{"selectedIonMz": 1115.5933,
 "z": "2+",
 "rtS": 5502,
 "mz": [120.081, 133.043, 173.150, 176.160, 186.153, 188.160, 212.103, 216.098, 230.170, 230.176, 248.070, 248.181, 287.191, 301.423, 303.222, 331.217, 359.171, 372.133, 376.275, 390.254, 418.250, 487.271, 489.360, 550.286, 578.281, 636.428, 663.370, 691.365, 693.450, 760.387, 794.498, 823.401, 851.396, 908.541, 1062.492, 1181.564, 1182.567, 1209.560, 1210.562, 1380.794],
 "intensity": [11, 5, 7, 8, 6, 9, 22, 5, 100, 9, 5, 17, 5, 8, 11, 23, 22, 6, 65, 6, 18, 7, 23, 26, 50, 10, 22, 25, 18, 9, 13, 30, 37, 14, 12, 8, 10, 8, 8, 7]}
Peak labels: F immonium (120.081), C(cam) immonium (133.043), internal PN (212.103), internal NT (216.098), whole tag (230.170), internal SC(cam) (248.070), a1 (303.222), b1 (331.217), internal PNF (359.171), internal C(cam)PN (372.133), y1 (376.275), a2 (390.254), b2 (418.250), y2 (489.360), a3 (550.286), b3 (578.281), y3 (636.428), a4 (663.370), b4 (691.365), y4 (693.450), y5 (794.498), a5 (823.401), b5 (851.396), y6 (908.541), b7 (1062.492), a8 (1181.564), a8 iso1 (1182.567), b8 (1209.560), b8 iso1 (1210.562)
Leading candidate: (tmt)-TSC(cam)LC(cam)PNFINTGFIK(tmt)
Confidence in the match: very high
Monoisotopic mass: 2229.1692 Da; Error: +1.3 ppm; Matched intensity: 87%; Source protein: Estradiol 17-beta-dehydrogenase 11 (Hsd17b11, Q9EQ06); Location: 213-227; Precursor neutral mass: 2229.172 Da

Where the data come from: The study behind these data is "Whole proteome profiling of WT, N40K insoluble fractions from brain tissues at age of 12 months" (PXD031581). Organism of origin: Mus musculus. The enzyme used for digestion was trypsin. Recorded with HCD fragmentation (instrument: Q Exactive HF).